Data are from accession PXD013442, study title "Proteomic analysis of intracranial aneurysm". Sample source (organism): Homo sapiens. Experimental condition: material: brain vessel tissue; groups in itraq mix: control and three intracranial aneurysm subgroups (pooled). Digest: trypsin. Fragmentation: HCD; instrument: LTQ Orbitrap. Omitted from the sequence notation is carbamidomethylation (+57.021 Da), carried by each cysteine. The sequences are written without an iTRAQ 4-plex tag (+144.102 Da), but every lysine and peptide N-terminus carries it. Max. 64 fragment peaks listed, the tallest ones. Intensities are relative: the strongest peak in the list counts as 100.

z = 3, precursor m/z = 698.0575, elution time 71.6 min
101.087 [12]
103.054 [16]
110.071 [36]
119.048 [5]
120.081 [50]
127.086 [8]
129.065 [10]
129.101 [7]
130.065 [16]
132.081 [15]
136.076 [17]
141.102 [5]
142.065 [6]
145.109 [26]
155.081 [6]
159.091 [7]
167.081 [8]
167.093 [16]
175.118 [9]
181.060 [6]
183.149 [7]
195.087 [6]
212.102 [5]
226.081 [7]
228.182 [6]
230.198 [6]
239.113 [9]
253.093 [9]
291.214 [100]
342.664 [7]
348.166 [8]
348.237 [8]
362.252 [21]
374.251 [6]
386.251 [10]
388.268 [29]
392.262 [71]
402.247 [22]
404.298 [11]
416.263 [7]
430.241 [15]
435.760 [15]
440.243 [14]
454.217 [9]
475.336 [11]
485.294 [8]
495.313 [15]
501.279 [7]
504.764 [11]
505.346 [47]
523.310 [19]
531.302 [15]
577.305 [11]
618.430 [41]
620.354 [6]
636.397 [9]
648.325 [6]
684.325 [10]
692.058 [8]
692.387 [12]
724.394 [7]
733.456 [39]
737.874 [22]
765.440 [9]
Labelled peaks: 110.071: immonium H; 145.109: whole tag; 230.198: a1; 239.113: internal TH; 253.093: internal HD; 291.214: y1; 374.251: y2-H2O; 386.251: b2; 392.262: y2; 435.760: y6^2; 440.243: b6^2; 495.313: a3; 504.764: b7^2; 505.346: y3; 523.310: b3; 618.430: y4; 636.397: b4; 692.058: precursor-H2O^3; 692.387: precursor-NH3^3; 733.456: y5; 737.874: b11^2; 765.440: b5
Suggested sequence: LQHLENELTHDIITK
Posterior probability: 99%
Mods: only the fixed ones
Formula: C87[13C]6H154N24[15N]2O28
Intensity explained: 53%
Organism: Homo sapiens
Order taken from the database: L1-Q2, L8-T9